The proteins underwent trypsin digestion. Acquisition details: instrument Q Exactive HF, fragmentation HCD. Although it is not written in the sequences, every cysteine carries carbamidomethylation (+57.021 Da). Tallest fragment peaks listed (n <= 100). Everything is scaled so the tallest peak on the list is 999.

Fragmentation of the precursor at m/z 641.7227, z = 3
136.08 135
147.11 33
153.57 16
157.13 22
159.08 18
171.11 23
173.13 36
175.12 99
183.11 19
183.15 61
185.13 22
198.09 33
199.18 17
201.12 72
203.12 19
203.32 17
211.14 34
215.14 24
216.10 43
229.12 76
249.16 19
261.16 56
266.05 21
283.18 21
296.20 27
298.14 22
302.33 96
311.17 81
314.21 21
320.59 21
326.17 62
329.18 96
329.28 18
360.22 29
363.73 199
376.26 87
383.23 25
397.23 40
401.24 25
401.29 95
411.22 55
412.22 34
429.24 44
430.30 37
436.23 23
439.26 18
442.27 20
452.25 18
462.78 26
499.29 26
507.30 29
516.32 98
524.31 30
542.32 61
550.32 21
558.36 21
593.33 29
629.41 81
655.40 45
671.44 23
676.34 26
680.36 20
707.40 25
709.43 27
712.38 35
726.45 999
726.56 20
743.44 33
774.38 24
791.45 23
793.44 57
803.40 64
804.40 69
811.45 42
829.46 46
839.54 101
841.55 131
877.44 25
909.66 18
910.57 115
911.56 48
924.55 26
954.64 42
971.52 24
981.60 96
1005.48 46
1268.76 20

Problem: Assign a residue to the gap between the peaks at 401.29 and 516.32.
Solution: The gap is 115.03, which matches aspartate (D), residue mass 115.03.

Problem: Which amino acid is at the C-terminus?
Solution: Arginine, R.

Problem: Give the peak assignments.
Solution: internal-LA-CO 157.13; y1+ 175.12; internal-IP-CO 183.15; internal-LA 185.13; a2+ 201.12; internal-IP 211.14; b2+ 229.12; a3+ 314.21; internal-PLD 326.17; y6++ 363.73; a4+ 401.24; y3+ 401.29; b4-H2O+ 411.22; b4+ 429.24; internal-IPLD 439.26; y4-NH3+ 499.29; y4+ 516.32; b5-H2O+ 524.31; b5+ 542.32; y5+ 629.41; b6+ 655.40; y6-NH3+ 709.43; y6+ 726.45; b8-H2O+ 811.45; b8+ 829.46; y7+ 839.54; y8+ 910.57; b9-H2O+ 924.55; y9+ 981.60; y12+ 1268.76

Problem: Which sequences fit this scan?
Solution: IDISLLSSLAAIPLDILR
Estimated probability: 0.99
Likely also present: LGGHAIYYELGANSNVGGK, 3+, precursor 640.66. Ions: y1+ 147.11; b2+ 171.11; y3+ 261.16; y4+ 360.22; b5+ 436.23; b7+ 712.38; y9+ 803.40